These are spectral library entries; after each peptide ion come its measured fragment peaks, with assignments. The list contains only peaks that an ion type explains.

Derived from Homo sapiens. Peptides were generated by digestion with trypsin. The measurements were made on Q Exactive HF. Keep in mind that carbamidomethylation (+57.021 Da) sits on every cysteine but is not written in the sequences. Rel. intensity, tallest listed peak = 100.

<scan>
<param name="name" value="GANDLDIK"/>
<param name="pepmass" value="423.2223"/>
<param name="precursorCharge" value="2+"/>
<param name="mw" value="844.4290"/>
<mz_values>84.081 86.097 87.055 101.071 129.066 129.102 130.086 147.112 230.076 260.195 375.222 458.186 488.307 603.338 717.376</mz_values>
<intensity_values>15 28 15 100 34 27 20 67 16 40 24 27 28 16 31</intensity_values>
<label>"immonium K-NH3" "immonium L/I" "immonium N" "a2" "b2" "y1-H2O" "y1-NH3" "y1" "int(ND)" "y2" "y3" "int(NDLD)" "y4" "y5" "y6"</label>
</scan>
P(correct): 99%

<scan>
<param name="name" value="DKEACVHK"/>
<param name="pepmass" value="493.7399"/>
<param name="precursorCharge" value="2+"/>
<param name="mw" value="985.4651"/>
<mz_values>84.081 101.108 110.072 129.102 130.087 147.113 226.119 244.129 266.161 284.172 373.172 436.229 484.733 485.229 543.263 614.311 725.335 743.353</mz_values>
<intensity_values>36 7 20 100 12 24 30 16 17 23 13 18 13 16 9 45 13 63</intensity_values>
<label>"immonium K-NH3" "immonium K" "immonium H" "y1-H2O" "y1-NH3" "y1" "b2-H2O" "b2" "y2-H2O" "y2" "b3" "y7^2+" "prec-H2O^2+" "prec-NH3^2+" "y4" "y5" "y6-H2O" "y6"</label>
</scan>
P(correct): 99%